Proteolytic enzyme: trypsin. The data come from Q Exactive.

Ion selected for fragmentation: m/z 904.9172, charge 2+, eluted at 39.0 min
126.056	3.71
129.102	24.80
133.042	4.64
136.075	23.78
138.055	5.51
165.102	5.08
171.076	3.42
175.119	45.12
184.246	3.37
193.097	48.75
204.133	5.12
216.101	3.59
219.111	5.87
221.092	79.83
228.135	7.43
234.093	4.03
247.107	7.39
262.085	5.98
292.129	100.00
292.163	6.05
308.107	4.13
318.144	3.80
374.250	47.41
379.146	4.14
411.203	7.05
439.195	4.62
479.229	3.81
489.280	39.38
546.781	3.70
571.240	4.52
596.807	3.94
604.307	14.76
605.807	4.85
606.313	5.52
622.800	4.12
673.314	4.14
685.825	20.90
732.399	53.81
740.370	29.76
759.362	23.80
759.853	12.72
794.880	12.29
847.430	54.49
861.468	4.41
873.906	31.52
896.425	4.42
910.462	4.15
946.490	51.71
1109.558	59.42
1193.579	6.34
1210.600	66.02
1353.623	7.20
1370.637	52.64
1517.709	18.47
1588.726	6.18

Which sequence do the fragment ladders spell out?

The precursor sits at m/z 904.9172 with charge 2+, so the neutral mass is 1807.820 Da.

y series, reading in from the C-terminus, initial value water plus a proton (19.018):
y1 175.119: +156.101 = R
y3 374.250: +199.131 = a gap that could be A + K
y4 489.280: +115.030 = D
y5 604.307: +115.027 = D
y6 732.399: +128.092 = K
y7 847.430: +115.031 = D
y8 946.490: +99.060 = V
y9 1109.558: +163.068 = Y
y10 1210.600: +101.042 = T
y11 1370.637: +160.037 = C(+57.02)
y12 1517.709: +147.072 = F
y13 1588.726: +71.017 = A
Gap between the last y ion and the whole peptide (MH+): 220.10 = a gap that could be G + Y

b series from the N-terminal end, starting value H+ (1.007):
b2 221.092: +220.085 = a gap that could be G + Y
b3 292.129: +71.037 = A
b4 439.195: +147.066 = F

Together the steps give {220.085}AFC(+57.02)TYVDKDD{199.131}R, with each open stretch written as its mass.

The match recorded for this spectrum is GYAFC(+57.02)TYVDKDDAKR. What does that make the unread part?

220.085 = GY (calculated 220.085)
199.131 = AK (calculated 199.132)
Whole peptide: calculated 1807.820 Da, measured 1807.820.

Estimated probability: 0.99
Ion assignments: y1 = 175.119, y3 = 374.250, y4 = 489.280, y5 = 604.307, y6 = 732.399, y7 = 847.430, y8 = 946.490, y9 = 1109.558, y10 = 1210.600, y10(2+) = 605.807, y11 = 1370.637, y11(2+) = 685.825, y12 = 1517.709, y12(2+) = 759.362, y13 = 1588.726, y13(2+) = 794.880, b2 = 221.092, b3 = 292.129, b4 = 439.195, y10-NH3 = 1193.579, y10-H2O(2+) = 596.807, y11-NH3 = 1353.623, a2 = 193.097, a4 = 411.203, internal-AF = 219.111, internal-C(+57.02)T-CO = 234.093, internal-C(+57.02)T = 262.085, internal-FC(+57.02) = 308.107, internal-AFC(+57.02) = 379.146, C(cam) immonium = 133.042, Y immonium = 136.075, y10(2+) iso1 = 606.313